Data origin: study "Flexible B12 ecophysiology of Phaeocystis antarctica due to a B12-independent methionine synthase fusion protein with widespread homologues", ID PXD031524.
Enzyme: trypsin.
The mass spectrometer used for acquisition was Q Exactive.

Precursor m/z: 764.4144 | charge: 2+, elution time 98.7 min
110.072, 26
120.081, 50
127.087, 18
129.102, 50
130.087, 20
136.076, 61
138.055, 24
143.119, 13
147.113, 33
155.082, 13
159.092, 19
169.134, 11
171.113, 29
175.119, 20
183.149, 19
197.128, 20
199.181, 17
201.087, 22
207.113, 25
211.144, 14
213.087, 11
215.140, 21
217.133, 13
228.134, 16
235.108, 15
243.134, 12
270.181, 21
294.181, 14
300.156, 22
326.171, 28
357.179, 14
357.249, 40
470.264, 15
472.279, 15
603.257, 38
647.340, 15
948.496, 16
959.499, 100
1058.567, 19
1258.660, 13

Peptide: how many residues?
14 residues.

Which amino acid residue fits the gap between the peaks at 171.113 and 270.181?
The difference is 99.068, which corresponds to valine (V), residue mass 99.068.

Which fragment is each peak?
Imm-F = 120.081; y1-H2O = 129.102; y1-NH3 = 130.087; a2 = 143.119; y1 = 147.113; Imm-W = 159.092; int(VP-CO) = 169.134; b2 = 171.113; int(PI-CO) = 183.149; int(VP) = 197.128; int(AE) = 201.087; int(PI) = 211.144; int(DP) = 213.087; int(GVA) = 228.134; b3 = 270.181; int(VAE) = 300.156; int(EVP) = 326.171; int(GVAE) = 357.179; y3 = 357.249; b5 = 470.264; y4 = 472.279; int(PFGWD) = 603.257; y8 = 959.499; y9 = 1058.567; y11 = 1258.660

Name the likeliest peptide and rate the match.
LGVAEVPFGWDPIK - 99%

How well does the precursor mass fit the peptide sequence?
We calculate m/z 764.4139, so the error is +0.6 ppm.

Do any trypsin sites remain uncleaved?
Zero missed sites.